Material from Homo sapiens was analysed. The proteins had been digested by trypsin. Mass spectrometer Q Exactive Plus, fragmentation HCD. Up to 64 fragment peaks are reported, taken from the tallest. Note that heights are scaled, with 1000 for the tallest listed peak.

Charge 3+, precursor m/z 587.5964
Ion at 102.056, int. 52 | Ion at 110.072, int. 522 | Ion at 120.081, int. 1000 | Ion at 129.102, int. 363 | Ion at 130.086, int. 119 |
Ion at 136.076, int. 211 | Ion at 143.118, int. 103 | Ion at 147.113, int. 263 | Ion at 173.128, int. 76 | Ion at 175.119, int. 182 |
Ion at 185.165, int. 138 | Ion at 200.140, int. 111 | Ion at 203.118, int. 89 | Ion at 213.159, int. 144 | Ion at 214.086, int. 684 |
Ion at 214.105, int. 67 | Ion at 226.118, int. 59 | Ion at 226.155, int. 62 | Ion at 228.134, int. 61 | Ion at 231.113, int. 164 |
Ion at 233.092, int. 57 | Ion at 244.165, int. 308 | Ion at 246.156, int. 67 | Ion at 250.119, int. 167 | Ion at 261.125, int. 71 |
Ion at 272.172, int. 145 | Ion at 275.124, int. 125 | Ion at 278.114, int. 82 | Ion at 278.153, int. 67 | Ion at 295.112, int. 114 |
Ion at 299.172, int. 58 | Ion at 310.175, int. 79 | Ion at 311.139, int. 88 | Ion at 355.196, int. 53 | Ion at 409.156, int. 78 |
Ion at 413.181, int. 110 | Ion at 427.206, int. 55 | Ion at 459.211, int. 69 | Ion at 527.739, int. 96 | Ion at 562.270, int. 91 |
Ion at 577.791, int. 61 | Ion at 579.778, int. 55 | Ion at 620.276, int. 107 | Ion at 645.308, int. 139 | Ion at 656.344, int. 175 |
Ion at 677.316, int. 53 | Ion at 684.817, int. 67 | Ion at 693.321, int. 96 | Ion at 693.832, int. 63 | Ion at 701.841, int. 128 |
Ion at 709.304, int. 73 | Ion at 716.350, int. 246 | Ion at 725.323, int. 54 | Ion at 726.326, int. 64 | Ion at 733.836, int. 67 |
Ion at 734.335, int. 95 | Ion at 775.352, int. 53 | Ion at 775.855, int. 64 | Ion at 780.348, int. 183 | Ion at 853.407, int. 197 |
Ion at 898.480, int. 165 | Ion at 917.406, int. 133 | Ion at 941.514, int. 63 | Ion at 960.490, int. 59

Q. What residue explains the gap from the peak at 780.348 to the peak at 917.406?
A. A residue mass of 137.059, that of histidine (H), matches the observed gap of 137.058.

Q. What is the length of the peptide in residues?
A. It contains 14 residues.

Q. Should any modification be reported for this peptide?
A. Yes, this peptide carries oxidation on M2 and oxidation on M10.

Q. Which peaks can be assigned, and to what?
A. 120.08 -> imm. F; 110.07 -> imm. H; 716.35 -> y6-CH4SO; 853.41 -> y7-CH4SO; 780.35 -> y6; 175.12 -> y1; 231.11 -> b2-CH4SO; 645.31 -> y5-CH4SO; 917.41 -> y7; 701.84 -> y12-CH4SO++; 295.11 -> b2; 620.28 -> y10++; 527.74 -> y8++; 734.34 -> y12++ isotope; 562.27 -> y4; 409.16 -> b3; 709.30 -> y5; 459.21 -> y7++; 733.84 -> y12++; 299.17 -> internal-NLA; 427.21 -> y7-CH4SO++; 725.32 -> y12-NH3++

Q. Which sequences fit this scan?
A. FM[Oxidation]NLANHHAM[Oxidation]WNSR
Chance of being right: 99%